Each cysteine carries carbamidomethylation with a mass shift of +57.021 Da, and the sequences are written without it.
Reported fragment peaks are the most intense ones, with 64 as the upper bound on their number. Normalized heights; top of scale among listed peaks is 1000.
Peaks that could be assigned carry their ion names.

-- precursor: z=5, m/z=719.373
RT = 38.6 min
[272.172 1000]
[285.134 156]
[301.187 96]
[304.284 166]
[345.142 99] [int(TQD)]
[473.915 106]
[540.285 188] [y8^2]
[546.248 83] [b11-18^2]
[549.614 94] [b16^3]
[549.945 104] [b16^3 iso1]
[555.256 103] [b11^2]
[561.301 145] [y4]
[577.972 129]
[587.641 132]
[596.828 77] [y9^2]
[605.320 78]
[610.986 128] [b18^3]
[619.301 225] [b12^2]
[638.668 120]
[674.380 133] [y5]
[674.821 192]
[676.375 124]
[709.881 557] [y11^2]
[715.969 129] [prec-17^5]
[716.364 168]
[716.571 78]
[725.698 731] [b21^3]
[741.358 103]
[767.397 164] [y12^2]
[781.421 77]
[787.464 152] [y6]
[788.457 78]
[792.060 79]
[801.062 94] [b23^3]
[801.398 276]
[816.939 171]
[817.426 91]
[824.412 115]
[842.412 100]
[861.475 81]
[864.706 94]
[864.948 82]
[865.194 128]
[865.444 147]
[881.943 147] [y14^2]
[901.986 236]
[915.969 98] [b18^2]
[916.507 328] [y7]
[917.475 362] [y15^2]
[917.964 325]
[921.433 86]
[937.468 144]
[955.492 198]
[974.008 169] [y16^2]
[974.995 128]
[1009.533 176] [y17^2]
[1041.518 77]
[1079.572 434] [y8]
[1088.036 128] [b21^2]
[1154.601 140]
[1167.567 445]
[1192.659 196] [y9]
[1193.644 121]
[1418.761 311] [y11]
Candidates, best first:
#1 HGEEGSRPTGTKPLQALATQDPELYELLREEK: probable, 90%
Calculated monoisotopic mass: 3591.8169 Da
Bonds covered: 14 of 31
Taxon: Toxoplasma gondii
Measured neutral mass: 3591.829 Da
Order taken from the database: H1-T11, P13-Q15, T19-Q20, P22-E23, R29-K32

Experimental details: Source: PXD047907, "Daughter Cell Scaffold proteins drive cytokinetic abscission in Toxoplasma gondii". Sample organism: Toxoplasma gondii GT1. Sample details: material: tachyzoites. Proteins were subjected to digestion with trypsin. Recorded on Q Exactive.